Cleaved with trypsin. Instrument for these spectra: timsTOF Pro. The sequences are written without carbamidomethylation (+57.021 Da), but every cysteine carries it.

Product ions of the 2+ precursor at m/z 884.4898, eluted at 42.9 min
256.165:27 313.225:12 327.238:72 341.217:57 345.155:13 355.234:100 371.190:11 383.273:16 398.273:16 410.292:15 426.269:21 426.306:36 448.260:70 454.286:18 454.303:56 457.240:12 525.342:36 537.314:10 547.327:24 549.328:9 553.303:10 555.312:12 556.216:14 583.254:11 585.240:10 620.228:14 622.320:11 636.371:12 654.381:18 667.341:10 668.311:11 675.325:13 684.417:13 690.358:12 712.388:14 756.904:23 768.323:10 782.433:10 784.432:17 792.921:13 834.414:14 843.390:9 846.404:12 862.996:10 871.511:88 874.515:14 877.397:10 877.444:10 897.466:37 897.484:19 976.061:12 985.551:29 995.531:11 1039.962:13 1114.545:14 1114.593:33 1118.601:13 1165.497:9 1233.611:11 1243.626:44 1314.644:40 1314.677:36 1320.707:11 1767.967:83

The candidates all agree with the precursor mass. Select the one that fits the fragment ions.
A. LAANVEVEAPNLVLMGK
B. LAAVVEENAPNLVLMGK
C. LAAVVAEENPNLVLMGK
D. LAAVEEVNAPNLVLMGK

C, peptide LAAVVAEENPNLVLMGK. Matched b and y ions stand at 7 for A, 11 for B, 16 for C and 9 for D.

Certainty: 0.99
Peak assignments: 355.234 is b4+, 871.511 is y8+, 1767.967 is p+, 327.238 is a4+, 448.260 is y4+, 341.217 is internal AAVV, 454.303 is b5+, 1243.626 is y11+, 897.466 is b9+, 1314.677 is y12+, 525.342 is b6+, 426.306 is a5+, 1114.593 is y10+, 985.551 is y9+, 256.165 is b3+, 547.327 is y5+, 756.904 is y14++, 654.381 is b7+, 636.371 is b7-H2O+, 622.320 is y11++, 1320.707 is b13+